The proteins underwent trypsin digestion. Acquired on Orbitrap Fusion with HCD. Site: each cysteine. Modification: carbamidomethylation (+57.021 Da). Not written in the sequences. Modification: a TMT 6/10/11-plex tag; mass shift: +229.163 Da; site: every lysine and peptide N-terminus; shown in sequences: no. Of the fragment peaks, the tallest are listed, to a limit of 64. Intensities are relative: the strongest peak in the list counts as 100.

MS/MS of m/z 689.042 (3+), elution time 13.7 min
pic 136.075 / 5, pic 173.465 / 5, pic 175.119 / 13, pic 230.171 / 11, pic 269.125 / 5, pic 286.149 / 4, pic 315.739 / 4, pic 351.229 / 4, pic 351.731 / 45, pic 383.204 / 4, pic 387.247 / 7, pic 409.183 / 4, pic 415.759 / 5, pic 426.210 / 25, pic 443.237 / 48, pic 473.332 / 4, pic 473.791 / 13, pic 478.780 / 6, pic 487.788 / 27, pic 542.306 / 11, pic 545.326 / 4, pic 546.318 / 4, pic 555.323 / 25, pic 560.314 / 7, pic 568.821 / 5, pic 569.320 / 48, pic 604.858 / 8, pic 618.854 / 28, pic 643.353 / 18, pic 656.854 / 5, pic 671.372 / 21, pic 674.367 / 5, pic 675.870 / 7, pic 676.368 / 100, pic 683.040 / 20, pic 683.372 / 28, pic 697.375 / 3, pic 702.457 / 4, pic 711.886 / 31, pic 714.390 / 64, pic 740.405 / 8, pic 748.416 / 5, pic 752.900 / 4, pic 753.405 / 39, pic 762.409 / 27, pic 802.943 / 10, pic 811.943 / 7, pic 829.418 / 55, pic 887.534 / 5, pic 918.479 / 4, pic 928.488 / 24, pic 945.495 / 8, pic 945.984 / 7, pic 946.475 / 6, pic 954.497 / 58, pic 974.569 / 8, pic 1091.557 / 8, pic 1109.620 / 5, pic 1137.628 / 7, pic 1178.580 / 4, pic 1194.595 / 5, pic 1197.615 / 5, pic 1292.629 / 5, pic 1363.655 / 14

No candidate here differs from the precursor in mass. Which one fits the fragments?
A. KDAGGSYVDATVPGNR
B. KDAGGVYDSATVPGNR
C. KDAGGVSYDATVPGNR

Select A (KDAGGSYVDATVPGNR).

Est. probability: 99%
Ions assigned: 175.12 y1 +R | 443.24 y4 +PGN | 542.31 y5 +V | 643.35 y6 +T | 714.39 y7 +A | 829.42 y8 +D | 928.49 y9 +V | 1091.56 y10 +Y | 1178.58 y11 +S | 1292.63 y13 +GG | 1363.66 y14 +A | 702.46 b2 +KD | 351.73 b2++ | 387.25 b3++ +A | 415.76 b4++ +G | 887.53 b5 +G | 974.57 b6 +S | 487.79 b6++ | 1137.63 b7 +Y | 569.32 b7++ | 618.85 b8++ +V | 676.37 b9++ +D | 711.89 b10++ +A | 762.41 b11++ +T | 811.94 b12++ +V | 426.21 y4-NH3 | 478.78 b6-H2O++ | 560.31 b7-H2O++ | 753.41 b11-H2O++ | 802.94 b12-H2O++ | 683.04 precursor-H2O+++ | 683.37 precursor-NH3+++ | 269.13 internal-PGN | 136.08 immonium Y | 230.17 whole tag